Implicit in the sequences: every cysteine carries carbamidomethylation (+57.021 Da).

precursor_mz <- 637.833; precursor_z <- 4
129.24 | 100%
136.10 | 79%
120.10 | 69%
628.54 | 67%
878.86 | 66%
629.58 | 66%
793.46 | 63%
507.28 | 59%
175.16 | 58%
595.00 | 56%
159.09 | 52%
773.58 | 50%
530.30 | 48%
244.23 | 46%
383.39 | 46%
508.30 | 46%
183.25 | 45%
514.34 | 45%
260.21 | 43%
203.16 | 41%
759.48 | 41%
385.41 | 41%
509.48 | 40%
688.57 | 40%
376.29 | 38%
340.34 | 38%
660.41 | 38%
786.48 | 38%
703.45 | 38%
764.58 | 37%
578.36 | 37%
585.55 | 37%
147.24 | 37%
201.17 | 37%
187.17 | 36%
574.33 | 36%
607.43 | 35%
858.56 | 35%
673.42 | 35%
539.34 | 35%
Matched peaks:
| m/z | ion |
|---|---|
| 147.24 | y1+ +K |
| 376.29 | y4+ +AGT |
| 660.41 | y6+ +FH |
| 759.48 | y7+ +V |
| 773.58 | y14++ |
| 878.86 | y16++ +PL |
| 688.57 | y19+++ +HGL |
| 159.09 | b2+ +TG |
| 793.46 | b8+ |
| 120.10 | F immonium |
Candidates: {"TGDVIHGLPLEEVEDGKVFHAGTK": 0.90}
Chemical formula: C113H178N30O37
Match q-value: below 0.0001
Protein match: Phosphoribosylamine--glycine ligase (purD, Q8X612)
Protein positions: 347-370
Residues the ladder does not order: T1-G2, D3-I5, H6-L8, P9-L10, E11-K17, F19-H20, A21-T23

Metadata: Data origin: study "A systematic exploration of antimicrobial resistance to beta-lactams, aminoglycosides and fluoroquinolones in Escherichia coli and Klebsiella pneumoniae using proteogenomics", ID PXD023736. Origin (species): Escherichia coli. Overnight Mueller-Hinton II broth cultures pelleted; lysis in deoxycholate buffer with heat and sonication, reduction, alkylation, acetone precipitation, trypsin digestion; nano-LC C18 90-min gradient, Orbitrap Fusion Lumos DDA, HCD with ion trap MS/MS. Conditions of this sample: material: cell pellet; medium: Mueller-Hinton II broth; time: overnight culture. The proteins were cleaved with trypsin. Data were collected with HCD fragmentation on Orbitrap Fusion Lumos. Fragment masses are of low resolution, good to about 0.5 m/z.